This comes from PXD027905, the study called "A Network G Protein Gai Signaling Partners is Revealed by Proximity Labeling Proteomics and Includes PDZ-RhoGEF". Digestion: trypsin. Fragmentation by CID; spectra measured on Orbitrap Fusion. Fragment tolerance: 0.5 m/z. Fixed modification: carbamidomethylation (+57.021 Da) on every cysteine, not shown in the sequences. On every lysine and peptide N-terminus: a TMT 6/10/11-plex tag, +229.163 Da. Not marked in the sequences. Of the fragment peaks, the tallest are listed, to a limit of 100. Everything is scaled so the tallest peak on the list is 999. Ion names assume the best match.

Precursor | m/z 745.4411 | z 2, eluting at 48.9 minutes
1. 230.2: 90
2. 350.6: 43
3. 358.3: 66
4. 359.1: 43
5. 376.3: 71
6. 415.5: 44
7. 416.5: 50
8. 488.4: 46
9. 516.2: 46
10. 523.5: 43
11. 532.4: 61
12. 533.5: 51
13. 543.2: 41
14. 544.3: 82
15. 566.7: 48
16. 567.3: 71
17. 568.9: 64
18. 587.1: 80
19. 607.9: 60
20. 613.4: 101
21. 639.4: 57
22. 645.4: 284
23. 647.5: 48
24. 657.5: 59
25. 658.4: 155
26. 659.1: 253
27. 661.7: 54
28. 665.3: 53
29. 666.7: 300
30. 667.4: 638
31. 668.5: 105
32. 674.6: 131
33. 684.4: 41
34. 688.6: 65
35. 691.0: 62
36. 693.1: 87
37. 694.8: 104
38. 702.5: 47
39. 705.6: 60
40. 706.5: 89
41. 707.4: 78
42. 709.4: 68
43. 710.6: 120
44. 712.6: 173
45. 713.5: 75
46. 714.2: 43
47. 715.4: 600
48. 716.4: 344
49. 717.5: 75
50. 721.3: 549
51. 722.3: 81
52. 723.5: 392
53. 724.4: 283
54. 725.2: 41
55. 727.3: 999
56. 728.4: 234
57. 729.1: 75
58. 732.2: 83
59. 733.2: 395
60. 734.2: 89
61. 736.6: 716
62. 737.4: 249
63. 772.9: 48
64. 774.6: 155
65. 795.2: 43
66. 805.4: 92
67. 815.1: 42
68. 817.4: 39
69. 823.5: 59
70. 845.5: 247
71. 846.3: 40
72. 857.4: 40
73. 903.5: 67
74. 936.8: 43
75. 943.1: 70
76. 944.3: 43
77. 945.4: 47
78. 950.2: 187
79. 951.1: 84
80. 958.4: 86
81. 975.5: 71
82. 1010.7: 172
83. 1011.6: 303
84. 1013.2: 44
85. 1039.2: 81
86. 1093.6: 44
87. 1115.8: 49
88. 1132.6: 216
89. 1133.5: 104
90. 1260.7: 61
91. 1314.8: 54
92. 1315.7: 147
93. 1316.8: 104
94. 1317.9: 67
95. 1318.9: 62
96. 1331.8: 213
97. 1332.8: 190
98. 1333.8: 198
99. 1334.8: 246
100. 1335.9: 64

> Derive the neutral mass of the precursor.
It is 1488.868 Da, since (m/z − 1.00728) × 2 gives that value.

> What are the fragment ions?
mz,ion
736.6,parent-H2O++
645.4,y_3
845.5,b_5
1132.6,y_7
658.4,b_7++
774.6,y_4
1315.7,b_7
1133.5,y_7 13C
1316.8,b_7 13C
958.4,b_6
587.1,b_3
903.5,y_5
358.3,b_1
532.4,y_2
846.3,b_5 13C
817.4,a_5

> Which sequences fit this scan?
1. QTQEEIKR | 99%

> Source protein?
Oxysterol-binding protein-related protein 8 (OSBPL8, Q9BZF1), residues 839 to 846.

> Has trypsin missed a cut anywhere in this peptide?
The chain stayed uncut after K7, which makes 1.

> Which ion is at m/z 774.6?
m/z 774.6: y_4, the last 4 residues (EIKR), charge 1+.